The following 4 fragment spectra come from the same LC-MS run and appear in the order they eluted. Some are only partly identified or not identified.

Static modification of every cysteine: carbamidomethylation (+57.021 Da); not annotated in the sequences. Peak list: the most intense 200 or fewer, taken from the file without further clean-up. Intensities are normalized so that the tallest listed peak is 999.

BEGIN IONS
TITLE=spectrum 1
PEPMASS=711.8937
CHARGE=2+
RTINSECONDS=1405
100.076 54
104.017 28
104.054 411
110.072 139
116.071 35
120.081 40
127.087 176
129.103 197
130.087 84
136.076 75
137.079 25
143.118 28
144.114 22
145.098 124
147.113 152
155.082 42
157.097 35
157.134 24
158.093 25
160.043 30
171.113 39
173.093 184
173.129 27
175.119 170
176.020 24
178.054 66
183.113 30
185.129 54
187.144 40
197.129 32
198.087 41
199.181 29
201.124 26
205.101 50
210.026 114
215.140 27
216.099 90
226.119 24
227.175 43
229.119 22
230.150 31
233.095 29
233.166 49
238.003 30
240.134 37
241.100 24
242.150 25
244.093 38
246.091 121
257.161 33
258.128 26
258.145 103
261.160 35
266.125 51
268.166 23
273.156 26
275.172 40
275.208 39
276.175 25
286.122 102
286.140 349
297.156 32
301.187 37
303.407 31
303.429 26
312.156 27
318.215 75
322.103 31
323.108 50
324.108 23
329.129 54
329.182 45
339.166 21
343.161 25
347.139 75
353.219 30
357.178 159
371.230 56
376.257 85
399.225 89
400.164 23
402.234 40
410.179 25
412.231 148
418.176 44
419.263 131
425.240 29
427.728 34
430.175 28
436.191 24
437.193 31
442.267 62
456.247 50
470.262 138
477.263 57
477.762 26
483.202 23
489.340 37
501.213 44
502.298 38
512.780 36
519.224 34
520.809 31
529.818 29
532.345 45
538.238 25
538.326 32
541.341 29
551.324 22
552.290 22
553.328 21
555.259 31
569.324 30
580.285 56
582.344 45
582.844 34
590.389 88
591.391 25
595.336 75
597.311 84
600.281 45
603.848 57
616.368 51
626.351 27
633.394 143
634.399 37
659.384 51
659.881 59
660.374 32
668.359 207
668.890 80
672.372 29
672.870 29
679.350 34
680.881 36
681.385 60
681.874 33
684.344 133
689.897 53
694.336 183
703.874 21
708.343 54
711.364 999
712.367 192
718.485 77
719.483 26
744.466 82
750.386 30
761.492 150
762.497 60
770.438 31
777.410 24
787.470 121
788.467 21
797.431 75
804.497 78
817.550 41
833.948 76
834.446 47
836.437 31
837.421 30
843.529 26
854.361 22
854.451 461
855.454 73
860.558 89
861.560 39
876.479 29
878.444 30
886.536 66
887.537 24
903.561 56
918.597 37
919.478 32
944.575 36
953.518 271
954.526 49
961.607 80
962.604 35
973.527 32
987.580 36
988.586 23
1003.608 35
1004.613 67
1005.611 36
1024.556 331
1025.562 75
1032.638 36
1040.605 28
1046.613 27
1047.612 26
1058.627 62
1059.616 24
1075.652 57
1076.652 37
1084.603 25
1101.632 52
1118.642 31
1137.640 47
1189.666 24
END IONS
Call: GDIIAVGLSGQHQK 99%
Molecular formula: C61H103N19O20 | Matched intensity: 27% | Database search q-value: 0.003 | Protein match: Short chain amide porin (NITINOP_2921, A0A0S4KUZ2) | Organism: Candidatus Nitrospira
Annotated peaks:
110.072 imm(H)
129.103 y1-H2O
130.087 y1-NH3
147.113 y1
257.161 y2-H2O
258.145 a3
275.172 y2
286.140 b3
371.230 a4
399.225 b4
410.179 internal-SGQH
412.231 y3
427.728 y8 2+
442.267 a5
470.262 b5
477.263 y9 2+
477.762 y9 2+ M+1
512.780 y10 2+
551.324 b6-H2O
580.285 y5-NH3
597.311 y5
626.351 b7
684.344 y6
797.431 y7
836.437 y8-H2O
837.421 y8-NH3
854.451 y8
855.454 y8 M+1
953.518 y9
954.526 y9 M+1
1024.556 y10
1025.562 y10 M+1
1137.640 y11

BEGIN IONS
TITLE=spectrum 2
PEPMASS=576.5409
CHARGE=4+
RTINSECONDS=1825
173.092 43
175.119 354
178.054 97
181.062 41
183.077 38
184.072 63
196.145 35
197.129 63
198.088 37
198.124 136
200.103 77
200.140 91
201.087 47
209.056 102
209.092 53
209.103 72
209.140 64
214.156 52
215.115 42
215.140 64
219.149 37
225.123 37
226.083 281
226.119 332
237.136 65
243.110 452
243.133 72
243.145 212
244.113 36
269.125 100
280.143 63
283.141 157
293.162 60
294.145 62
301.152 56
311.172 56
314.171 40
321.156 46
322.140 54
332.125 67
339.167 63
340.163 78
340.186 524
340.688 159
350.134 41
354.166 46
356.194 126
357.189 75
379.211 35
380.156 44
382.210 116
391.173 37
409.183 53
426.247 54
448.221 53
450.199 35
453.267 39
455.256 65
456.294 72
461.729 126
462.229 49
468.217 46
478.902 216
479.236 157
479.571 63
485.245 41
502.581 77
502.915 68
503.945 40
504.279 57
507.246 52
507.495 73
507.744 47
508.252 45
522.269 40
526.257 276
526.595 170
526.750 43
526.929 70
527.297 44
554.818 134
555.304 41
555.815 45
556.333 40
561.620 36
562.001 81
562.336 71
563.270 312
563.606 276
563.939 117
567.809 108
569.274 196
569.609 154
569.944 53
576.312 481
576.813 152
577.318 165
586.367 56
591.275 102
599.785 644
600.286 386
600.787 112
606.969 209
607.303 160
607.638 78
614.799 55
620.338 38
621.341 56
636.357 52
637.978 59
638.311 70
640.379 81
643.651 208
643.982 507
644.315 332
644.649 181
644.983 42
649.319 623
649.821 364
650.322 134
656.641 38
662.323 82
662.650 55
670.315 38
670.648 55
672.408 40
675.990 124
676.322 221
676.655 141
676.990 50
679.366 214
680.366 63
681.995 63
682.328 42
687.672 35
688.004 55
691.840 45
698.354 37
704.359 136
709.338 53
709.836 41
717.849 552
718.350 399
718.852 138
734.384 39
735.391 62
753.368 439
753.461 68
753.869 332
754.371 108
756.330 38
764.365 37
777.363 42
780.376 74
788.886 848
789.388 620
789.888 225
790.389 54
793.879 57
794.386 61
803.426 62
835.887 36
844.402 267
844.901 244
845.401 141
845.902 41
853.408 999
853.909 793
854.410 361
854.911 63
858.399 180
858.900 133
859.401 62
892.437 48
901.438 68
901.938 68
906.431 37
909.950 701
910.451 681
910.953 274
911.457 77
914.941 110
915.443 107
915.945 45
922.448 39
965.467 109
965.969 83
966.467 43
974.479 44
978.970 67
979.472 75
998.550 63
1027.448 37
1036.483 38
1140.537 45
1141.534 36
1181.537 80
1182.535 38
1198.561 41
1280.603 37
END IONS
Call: AK(+43.01)NQLEAAHVFEQDSNFRR 80%; (+43.01)-AKNQLEAAHVFEQDSNFRR 10%
Protein match: Putative Zn-dependent peptidase, M16 family (NITINOP_1393, A0A0S4KSW6) | Organism: Candidatus Nitrospira
Annotated peaks for the leading candidate:
173.092 internal-EA-CO
175.119 y1
183.077 internal-EA-H2O
201.087 internal-EA
209.103 internal-AH
209.140 internal-HV-CO
215.115 internal-NQ-CO
215.140 internal-LE-CO
225.123 internal-LE-H2O
226.119 b2-NH3
237.136 internal-HV
243.110 internal-NQ
243.133 internal-LE
243.145 b2
244.113 internal-NQ M+1
280.143 internal-AAH
314.171 internal-LEA
340.163 b3-NH3
340.186 y5 2+
340.688 y5 2+ M+1
356.194 internal-NQL
357.189 b3
379.211 internal-AAHV
409.183 internal-EAAH
461.729 y7 2+
462.229 y7 2+ M+1
468.217 b4-NH3
478.902 y11 3+
479.236 y11 3+ M+1
479.571 y11 3+ M+2
485.245 b4
502.581 y12 3+
502.915 y12 3+ M+1
527.297 internal-K(+43.01)NQL
569.274 y14 3+
569.609 y14 3+ M+1
569.944 y14 3+ M+2
591.275 y9-NH3 2+
599.785 y9 2+
600.286 y9 2+ M+1
600.787 y9 2+ M+2
606.969 y15 3+
607.303 y15 3+ M+1
607.638 y15 3+ M+2
649.319 y10 2+
649.821 y10 2+ M+1
650.322 y10 2+ M+2
679.366 y5
680.366 y5 M+1
687.672 y17 3+
688.004 y17 3+ M+1
709.338 y11-NH3 2+
709.836 y11-NH3 2+ M+1
717.849 y11 2+
718.350 y11 2+ M+1
718.852 y11 2+ M+2
753.368 y12 2+
753.869 y12 2+ M+1
754.371 y12 2+ M+2
777.363 y6-NH3
780.376 y13-NH3 2+
788.886 y13 2+
789.388 y13 2+ M+1
789.888 y13 2+ M+2
790.389 y13 2+ M+3
794.386 y6
844.402 y14-H2O 2+
844.901 y14-H2O 2+ M+1
845.401 y14-H2O 2+ M+2
845.902 y14-H2O 2+ M+3
853.408 y14 2+
853.909 y14 2+ M+1
854.410 y14 2+ M+2
854.911 y14 2+ M+3
901.438 y15-NH3 2+
901.938 y15-NH3 2+ M+1
909.950 y15 2+
910.451 y15 2+ M+1
910.953 y15 2+ M+2
911.457 y15 2+ M+3
922.448 y7
965.467 y16-NH3 2+
965.969 y16-NH3 2+ M+1
966.467 y16-NH3 2+ M+2
1181.537 y9-NH3
1182.535 y9-NH3 M+1
1198.561 y9
1280.603 y10-NH3

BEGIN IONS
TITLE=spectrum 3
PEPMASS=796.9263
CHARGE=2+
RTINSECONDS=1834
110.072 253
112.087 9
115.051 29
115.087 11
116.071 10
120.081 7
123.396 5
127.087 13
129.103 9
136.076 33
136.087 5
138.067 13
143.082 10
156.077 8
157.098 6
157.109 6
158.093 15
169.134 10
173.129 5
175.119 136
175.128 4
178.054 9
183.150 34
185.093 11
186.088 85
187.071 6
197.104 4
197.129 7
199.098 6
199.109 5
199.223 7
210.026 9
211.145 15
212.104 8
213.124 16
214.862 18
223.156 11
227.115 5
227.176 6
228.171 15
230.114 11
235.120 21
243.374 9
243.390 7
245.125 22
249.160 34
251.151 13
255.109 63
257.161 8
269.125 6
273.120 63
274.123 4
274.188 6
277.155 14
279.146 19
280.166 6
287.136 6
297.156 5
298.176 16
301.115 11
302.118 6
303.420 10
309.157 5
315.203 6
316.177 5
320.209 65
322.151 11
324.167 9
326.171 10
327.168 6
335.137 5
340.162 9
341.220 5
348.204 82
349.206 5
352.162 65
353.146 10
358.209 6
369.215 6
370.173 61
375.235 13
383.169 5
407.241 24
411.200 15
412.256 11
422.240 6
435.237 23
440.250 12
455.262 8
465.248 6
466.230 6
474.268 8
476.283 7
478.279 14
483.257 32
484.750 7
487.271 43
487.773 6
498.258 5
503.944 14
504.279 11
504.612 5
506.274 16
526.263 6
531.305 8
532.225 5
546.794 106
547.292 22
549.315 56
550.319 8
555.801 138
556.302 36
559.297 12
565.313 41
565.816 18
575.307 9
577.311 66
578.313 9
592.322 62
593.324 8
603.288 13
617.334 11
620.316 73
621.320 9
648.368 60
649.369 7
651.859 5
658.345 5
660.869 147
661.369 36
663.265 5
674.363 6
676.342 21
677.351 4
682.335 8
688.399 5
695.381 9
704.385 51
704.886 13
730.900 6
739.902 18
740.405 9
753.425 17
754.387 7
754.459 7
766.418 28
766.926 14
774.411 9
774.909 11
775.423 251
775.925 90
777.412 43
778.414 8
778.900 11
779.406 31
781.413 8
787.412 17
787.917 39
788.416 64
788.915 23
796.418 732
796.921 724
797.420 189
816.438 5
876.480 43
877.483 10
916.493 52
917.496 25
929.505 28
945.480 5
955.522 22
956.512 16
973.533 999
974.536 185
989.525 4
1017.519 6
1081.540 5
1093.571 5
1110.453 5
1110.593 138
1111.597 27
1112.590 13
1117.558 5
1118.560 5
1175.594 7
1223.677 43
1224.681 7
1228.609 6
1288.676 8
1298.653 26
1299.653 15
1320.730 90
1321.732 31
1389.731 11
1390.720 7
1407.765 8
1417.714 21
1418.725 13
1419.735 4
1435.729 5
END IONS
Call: YIGEGRPMITGLER as its M+1 isotope 45%; something else 55%
Annotated peaks:
112.087 imm(R-NH3)
136.076 imm(Y)
157.109 y1-H2O
158.093 y1-NH3
175.119 y1
249.160 a2
277.155 b2
287.136 y2-NH3
474.268 y4
565.313 y10 2+
565.816 y10 2+ M+1
658.345 y12 2+
676.342 b6
677.351 b6 M+1
688.399 y6
787.412 prec-H2O 2+
787.917 prec-H2O 2+ M+1
788.416 prec-H2O 2+ M+2
788.915 prec-H2O 2+ M+3
796.418 prec 2+
796.921 prec 2+ M+1
797.420 prec 2+ M+2
916.493 y8
917.496 y8 M+1
989.525 a9
1017.519 b9
1175.594 b11
1288.676 b12
1298.653 y12-NH3
1299.653 y12-NH3 M+1
1417.714 b13
1418.725 b13 M+1
1419.735 b13 M+2

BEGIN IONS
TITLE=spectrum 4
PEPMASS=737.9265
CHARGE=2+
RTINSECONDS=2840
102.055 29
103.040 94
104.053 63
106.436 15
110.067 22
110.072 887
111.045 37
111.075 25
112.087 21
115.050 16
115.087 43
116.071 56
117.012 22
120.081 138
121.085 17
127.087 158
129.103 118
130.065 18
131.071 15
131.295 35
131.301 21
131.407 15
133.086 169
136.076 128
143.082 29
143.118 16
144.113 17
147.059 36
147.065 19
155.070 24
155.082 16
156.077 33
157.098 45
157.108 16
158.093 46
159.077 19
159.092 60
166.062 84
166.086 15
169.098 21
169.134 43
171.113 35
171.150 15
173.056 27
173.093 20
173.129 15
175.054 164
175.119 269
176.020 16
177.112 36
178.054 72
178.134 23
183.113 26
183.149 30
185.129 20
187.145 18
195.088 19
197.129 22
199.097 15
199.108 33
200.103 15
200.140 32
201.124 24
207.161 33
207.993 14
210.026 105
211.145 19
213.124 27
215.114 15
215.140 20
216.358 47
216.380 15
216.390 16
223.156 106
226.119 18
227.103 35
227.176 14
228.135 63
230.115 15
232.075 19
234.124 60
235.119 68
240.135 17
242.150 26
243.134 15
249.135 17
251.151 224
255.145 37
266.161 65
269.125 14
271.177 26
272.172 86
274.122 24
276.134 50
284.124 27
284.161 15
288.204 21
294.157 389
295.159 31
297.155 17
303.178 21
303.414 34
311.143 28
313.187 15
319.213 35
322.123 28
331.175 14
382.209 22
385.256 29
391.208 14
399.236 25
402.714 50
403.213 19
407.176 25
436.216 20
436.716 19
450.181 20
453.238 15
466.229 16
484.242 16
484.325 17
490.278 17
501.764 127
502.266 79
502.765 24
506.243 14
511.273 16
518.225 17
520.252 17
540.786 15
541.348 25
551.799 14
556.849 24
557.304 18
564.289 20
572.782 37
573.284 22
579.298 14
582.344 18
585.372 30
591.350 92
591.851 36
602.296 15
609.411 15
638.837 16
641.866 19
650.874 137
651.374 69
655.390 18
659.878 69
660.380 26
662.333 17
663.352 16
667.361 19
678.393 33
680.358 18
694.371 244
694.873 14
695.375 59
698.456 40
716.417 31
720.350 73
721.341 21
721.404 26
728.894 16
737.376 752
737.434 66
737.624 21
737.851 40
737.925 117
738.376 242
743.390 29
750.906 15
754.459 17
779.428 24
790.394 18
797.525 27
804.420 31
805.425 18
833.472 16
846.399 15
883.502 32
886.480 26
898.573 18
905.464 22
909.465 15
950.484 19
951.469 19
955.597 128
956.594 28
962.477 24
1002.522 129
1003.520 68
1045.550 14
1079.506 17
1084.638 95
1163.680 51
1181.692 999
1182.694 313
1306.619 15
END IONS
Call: (+43.01)-LHPEGTVLTVIPR 90%
Molecular formula: C66H111N19O19 | Matched intensity: 42% | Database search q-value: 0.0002 | Protein match: Similar to maltooligosyl trehalose synthase treY (treY, A0A0S4KWW6) | Organism: Candidatus Nitrospira
Annotated peaks:
102.055 imm(E)
110.072 imm(H)
111.075 imm(H) M+1
112.087 imm(R-NH3)
129.103 a1
157.098 b1
157.108 y1-H2O
158.093 y1-NH3
159.077 internal-GT
173.129 internal-TV-CO
175.119 y1
183.113 internal-TV-H2O
183.149 internal-IP-CO
187.145 internal-LT-CO
197.129 internal-LT-H2O
199.108 internal-PE-CO
201.124 internal-TV
211.145 internal-IP
215.140 internal-LT
227.103 internal-PE
235.119 internal-HP
255.145 y2-NH3
266.161 a2
272.172 y2
284.124 internal-PEG
294.157 b2
295.159 b2 M+1
385.256 y3
391.208 b3
484.242 internal-PEGTV
484.325 y4
520.252 b4
582.344 y11-H2O 2+
585.372 y5
591.350 y11 2+
591.851 y11 2+ M+1
641.866 b12-H2O 2+
659.878 y12 2+
660.380 y12 2+ M+1
698.456 y6
737.925 prec 2+
797.525 y7
898.573 y8
955.597 y9
956.594 y9 M+1
1084.638 y10
1163.680 y11-H2O
1181.692 y11
1182.694 y11 M+1

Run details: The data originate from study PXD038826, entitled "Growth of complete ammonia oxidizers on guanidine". The specimen is from Candidatus Nitrospira inopinata. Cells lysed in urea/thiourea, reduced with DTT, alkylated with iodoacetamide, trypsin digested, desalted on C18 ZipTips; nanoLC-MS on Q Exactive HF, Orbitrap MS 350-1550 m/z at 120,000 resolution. Digest: trypsin. Which instrument and fragmentation? Q Exactive HF and HCD.